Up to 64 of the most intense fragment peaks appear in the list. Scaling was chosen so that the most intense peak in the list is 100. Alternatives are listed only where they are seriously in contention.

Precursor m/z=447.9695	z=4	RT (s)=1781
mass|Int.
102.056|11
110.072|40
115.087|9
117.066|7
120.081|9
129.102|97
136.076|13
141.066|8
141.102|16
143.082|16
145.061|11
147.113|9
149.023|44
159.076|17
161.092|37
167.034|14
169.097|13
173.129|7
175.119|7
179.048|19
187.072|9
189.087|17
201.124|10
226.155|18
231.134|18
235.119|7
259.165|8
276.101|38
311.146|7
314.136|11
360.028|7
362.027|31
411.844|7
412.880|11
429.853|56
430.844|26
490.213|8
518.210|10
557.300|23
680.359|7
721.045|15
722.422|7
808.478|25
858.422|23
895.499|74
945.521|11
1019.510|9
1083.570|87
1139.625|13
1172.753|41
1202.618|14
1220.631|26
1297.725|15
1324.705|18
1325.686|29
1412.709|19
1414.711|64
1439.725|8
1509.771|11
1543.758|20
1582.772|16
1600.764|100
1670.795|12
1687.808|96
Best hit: TSGEGHHPKSKRPNPC(cam), probability 99%
PTMs: carbamidomethylation on C16
Theoretical neutral mass: 1787.8485 Da
Matched intensity: 46%
Cleavages seen: 9 of 15
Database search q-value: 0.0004
Taxon: Mus musculus
Order not shown by the fragments: G5-H6, P8-K9, S10-N14
Fragment matches:
- 179.048: y1
- 276.101: y2
- 858.422: y7
- 1083.570: y9
- 1220.631: y10
- 1414.711: y12
- 1543.758: y13
- 1600.764: y14
- 1687.808: y15
- 189.087: b2
- 1202.618: y10-H2O
- 1582.772: y14-H2O
- 1670.795: y15-NH3
- 161.092: a2
- 117.066: int(SG-CO)
- 145.061: int(SG)
- 159.076: int(GE-CO)
- 187.072: int(GE)
- 226.155: int(PK)
- 235.119: int(HP)
- 102.056: imm E
- 110.072: imm H

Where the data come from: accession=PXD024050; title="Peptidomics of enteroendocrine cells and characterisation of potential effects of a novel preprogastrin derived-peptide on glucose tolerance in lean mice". Derived from Mus musculus. Data were acquired on peptides that had not been treated with a protease. The mass spectrometer was Q Exactive.